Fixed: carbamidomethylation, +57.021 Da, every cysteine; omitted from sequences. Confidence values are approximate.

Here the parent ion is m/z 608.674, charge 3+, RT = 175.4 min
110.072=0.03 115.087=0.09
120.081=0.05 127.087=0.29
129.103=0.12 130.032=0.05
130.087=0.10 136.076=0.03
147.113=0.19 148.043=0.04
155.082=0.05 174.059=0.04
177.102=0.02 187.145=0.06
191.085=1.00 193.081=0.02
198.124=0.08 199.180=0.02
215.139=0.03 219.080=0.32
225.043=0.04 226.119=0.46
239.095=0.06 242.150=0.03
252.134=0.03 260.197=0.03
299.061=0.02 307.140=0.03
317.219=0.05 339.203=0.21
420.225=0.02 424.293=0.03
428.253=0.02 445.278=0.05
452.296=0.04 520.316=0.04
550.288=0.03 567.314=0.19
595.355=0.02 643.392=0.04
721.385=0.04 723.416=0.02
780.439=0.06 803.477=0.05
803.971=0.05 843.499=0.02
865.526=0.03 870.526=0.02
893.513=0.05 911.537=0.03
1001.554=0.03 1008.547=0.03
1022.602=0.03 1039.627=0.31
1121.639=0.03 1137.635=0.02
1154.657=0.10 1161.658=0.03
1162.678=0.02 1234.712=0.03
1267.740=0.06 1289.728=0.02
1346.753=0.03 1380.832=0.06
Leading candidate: M[Oxidation]APQLIDPVRLEQGIK [99%]
Molecular formula: C80H138N22O24S; Theoretical neutral mass: 1822.9975 Da; Bond coverage: 10 of 15; From protein: Zinc finger and BTB domain-containing protein 2 (ZBTB2, Q8N680); Location: 85-100; Species: Homo sapiens; Observed mass: 1823.000 Da; Residues whose order the peaks leave open: M1-A2, P3-Q4, P8-V9, R10-E12
Fragment annotation: y1-H2O 129.103; y1-NH3 130.087; y1 147.113; b2-CH4SO 155.082; a2 191.085; int. PQ-CO 198.124; b2 219.080; int. PQ 226.119; int. QL 242.150; b3-CH4SO 252.134; y2 260.197; y3 317.219; int. PQL 339.203; y4-NH3 428.253; y4 445.278; y9 2+ 520.316; int. PQLID 567.314; int. PVRLE 595.355; b7-CH4SO 721.385; int. PVRLEQ 723.416; y14 2+ 803.477; y7 843.499; y9-NH3 1022.602; y9 1039.627; y10-NH3 1137.635; y10 1154.657; y11 1267.740; y12 1380.832

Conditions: The sample was sourced from Homo sapiens. Sample conditions: strain: HEK293T; material: cells; method: Q Exactive, data-dependent MS/MS. Proteolysis: trypsin. MS2 fragmentation method: HCD.